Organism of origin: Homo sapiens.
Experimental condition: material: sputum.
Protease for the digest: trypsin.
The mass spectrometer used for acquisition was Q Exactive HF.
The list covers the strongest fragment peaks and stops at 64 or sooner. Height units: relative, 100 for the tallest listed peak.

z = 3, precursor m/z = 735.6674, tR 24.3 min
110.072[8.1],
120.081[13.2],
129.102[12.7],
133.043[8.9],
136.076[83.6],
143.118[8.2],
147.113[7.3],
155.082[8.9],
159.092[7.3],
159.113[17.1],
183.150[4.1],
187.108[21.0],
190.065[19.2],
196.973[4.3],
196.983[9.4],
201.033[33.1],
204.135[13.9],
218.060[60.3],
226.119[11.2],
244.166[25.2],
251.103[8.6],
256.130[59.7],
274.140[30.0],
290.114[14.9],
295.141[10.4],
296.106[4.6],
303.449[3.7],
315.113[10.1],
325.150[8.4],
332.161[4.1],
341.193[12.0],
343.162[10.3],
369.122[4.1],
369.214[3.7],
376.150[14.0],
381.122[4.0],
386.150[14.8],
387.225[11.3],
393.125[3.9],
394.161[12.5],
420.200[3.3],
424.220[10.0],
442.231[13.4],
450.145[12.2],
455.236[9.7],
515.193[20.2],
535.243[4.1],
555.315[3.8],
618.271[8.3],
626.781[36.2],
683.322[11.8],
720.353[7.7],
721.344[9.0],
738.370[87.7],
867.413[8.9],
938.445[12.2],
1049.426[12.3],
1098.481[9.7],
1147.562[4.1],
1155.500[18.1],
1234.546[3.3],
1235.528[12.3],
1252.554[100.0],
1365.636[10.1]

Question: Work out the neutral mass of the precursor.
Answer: 2203.980 Da [(m/z − 1.00728) × 3].

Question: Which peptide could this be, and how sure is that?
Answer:
1) GC(cam)YSVSSVLPGC(cam)AEPWNHGK - 0.99

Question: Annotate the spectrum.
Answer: y_1 (147.113), y_2 (204.135), y_3 (341.193), y_4 (455.236), y_6 (738.370), y_7 (867.413), y_8 (938.445), y_9 (1098.481), y_10 (1155.500), y_11 (1252.554), y_11++ (626.781), y_12 (1365.636), y_12++ (683.322), b_2 (218.060), b_3 (381.122), y_1-H2O (129.102), y_2-NH3 (187.108), y_6-NH3 (721.344), y_11-H2O (1234.546), y_11-NH3 (1235.528), y_11-NH3++ (618.271), b_4-H2O (450.145), a_2 (190.065), internal PG (155.082), internal YS (251.103), internal SVS-H2O (256.130), internal SVS (274.140), internal PGC(cam) (315.113), internal PGC(cam)A (386.150), internal SSVL (387.225), internal PGC(cam)AE (515.193), internal PWNH (535.243), Imm-H (110.072), Imm-C(cam) (133.043), Imm-Y (136.076), Imm-W (159.092)

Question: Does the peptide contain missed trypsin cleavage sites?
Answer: Missed cleavages: none.

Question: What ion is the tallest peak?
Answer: m/z 1252.554 is y_11: the last 11 residues (PGCAEPWNHGK), charge 1+.

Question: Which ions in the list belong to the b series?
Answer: b2 and b3.